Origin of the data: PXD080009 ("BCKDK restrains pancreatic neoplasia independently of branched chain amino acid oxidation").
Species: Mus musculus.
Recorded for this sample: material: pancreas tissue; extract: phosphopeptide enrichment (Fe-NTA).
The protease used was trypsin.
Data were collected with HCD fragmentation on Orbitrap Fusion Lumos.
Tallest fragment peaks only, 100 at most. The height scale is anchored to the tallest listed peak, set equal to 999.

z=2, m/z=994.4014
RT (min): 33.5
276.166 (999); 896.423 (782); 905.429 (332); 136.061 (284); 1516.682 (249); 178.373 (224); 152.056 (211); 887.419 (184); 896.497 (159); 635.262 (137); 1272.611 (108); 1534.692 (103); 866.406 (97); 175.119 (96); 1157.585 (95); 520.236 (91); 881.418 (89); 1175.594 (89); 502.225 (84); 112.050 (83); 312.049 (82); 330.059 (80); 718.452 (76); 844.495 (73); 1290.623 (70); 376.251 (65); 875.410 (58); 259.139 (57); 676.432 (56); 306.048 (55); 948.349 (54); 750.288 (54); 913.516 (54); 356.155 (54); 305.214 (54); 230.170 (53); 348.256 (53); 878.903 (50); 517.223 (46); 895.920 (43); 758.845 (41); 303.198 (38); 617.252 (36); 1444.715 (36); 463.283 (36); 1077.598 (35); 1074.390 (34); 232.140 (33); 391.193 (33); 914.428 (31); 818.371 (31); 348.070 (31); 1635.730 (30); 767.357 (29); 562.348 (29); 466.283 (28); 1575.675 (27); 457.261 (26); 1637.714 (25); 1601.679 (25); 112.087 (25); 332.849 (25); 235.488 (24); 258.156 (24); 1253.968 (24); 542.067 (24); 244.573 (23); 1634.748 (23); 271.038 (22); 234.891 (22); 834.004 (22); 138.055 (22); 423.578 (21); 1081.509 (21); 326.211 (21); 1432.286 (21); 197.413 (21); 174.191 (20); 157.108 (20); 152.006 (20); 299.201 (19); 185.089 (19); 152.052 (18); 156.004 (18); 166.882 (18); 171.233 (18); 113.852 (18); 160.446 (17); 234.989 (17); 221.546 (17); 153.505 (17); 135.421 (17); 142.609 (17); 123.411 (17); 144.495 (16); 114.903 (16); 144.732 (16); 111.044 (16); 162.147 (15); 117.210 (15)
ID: [TMTpro]-ASVRGS[Phospho]S[Phospho]EDDEDTR
Confidence: 99%
Chemical formula: C65[13C]7H121N21[15N]2O38P2 | Calculated monoisotopic mass: 1986.7894 Da | Precursor mass error: -0.6 ppm | Explained intensity: 29% | Bonds covered: 10 of 13 | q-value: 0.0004 | Source protein: LEM domain-containing protein 2 (Lemd2, Q6DVA0) | Observed mass: 1986.788 Da | Order not fixed by the main ion series: G5-E8
Ion assignments:
immonium R-17: 112.09
y1-18: 157.11
y1: 175.12
y2-18: 258.16
y2-17: 259.14
y2: 276.17
whole tag: 305.21
a1: 348.26
b1: 376.25
y3: 391.19
b2: 463.28
y4-18: 502.23
y4: 520.24
b3: 562.35
y5-18: 617.25
y5: 635.26
b4: 718.45
y6: 750.29
b6-98: 844.50
y8-98: 948.35